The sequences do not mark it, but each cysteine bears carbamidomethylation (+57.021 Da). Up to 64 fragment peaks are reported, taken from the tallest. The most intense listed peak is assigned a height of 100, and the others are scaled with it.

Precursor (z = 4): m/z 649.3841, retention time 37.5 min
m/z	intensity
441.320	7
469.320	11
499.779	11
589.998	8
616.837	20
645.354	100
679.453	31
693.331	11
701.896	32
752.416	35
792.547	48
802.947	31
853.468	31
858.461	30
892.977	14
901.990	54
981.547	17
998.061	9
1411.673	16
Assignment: KLNLPILPTTTIGSFPQTVELRR
Estimated probability: 0.90
PTMs: none
Calculated mass: 2593.4956 Da
Precursor mass error: +4.5 ppm
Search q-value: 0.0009
Fragment assignments:
441.32 a4
469.32 b4
616.84 y10 2+
645.35 y11 2+
679.45 b6
701.90 y12 2+
752.42 y13 2+
792.55 b7
802.95 y14 2+
853.47 y15 2+
892.98 y16-H2O 2+
901.99 y16 2+
981.55 y8-NH3

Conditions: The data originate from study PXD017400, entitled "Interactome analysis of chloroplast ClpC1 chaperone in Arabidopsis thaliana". Taxonomy: Arabidopsis thaliana. In vivo substrate trapping of the chloroplast chaperone CLPC1 in Arabidopsis thaliana. Rosette leaf extracts from plants expressing STREPII-tagged CLPC1 wild type or a Walker B trap mutant were affinity purified and analysed by gel-slice LC-MS/MS to find enriched interactors. Conditions of this sample: material: rosette leaf, StrepTactin affinity eluate. Protease used: trypsin. Acquisition was done on Q Exactive.